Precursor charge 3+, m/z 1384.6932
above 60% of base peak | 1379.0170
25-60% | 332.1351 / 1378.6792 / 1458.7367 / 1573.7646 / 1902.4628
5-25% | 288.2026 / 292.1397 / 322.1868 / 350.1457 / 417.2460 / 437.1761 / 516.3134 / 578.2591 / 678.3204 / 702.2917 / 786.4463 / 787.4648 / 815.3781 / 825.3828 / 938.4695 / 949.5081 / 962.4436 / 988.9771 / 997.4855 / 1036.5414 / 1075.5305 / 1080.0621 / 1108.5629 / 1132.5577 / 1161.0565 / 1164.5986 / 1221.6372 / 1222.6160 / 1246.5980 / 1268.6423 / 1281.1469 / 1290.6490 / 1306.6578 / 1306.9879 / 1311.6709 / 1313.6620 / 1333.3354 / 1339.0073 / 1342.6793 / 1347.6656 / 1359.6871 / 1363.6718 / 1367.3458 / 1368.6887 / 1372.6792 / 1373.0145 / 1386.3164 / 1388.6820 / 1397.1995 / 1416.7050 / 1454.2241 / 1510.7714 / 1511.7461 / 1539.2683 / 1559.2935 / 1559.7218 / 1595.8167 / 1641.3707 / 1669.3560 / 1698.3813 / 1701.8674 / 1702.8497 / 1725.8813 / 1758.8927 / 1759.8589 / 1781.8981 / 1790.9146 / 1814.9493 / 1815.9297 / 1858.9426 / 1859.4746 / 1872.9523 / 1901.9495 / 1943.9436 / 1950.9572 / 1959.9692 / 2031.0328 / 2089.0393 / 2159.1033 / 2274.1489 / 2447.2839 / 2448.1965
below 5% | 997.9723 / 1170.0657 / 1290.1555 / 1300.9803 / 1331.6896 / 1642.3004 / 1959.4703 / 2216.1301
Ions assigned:
- 1379.02: prec-NH3+++
- 1458.74: y12
- 1573.76: y13
- 332.14: b3-H2O
- 1902.46: y32++ isotope
- 1378.68: prec-H2O+++
- 1036.54: y9
- 288.20: y2
- 1311.67: y11
- 1397.20: y23++
- 1359.69: b12
- 1164.60: y10
- 1306.99: y33+++ isotope
- 786.45: y7
- 1339.01: y34+++
- 1959.97: y33++ isotope
- 1701.87: y14
- 1539.27: y26++
- 350.15: b3
- 1075.53: b9
- 1901.95: y32++
- 1080.06: y18++
- 949.51: y8
- 1347.67: b23++
- 1132.56: b10
- 2031.03: y17
- 815.38: b7
- 1814.95: y15
- 1290.65: b22++ isotope
- 516.31: y4
- 1669.36: y28++
- 1510.77: y25++
- 962.44: b8
- 2159.10: y18
- 1246.60: b11
- 417.25: y3
- 1388.68: y23-NH3++
- 702.29: b6
- 292.14: int. PH[+57.0215]
- 437.18: b4
- 1306.66: y33+++
- 997.49: b17++
- 1725.88: y29++
- 1595.82: y27++
- 1281.15: b22-H2O++
- 988.98: b17-NH3++
- 1161.06: b20-NH3++
- 678.32: int. PDSHQL
- 1950.96: y33-NH3++
- 2274.15: y19
- 1959.47: y33++
- 1331.69: a12
- 1290.16: b22++
Sequence: HPDSHQLFIGNLPH[+57.0215]EVDKSELKDFFQSYGNVVELR, probability 45%; alternatively HPDSHQLFIGNLPHE[+57.0215]VDKSELKDFFQSYGNVVELR, probability 15%; alternatively HPDSHQLFIGNLPHEVD[+57.0215]KSELKDFFQSYGNVVELR, probability 5%
Positional isomers that this scan does not fully resolve.
Observed mass: 4151.058 Da

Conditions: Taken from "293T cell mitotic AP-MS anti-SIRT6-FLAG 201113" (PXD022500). Taxon: Homo sapiens. Proteins were cut into peptides with trypsin. Run on Q Exactive HF, fragmented with HCD.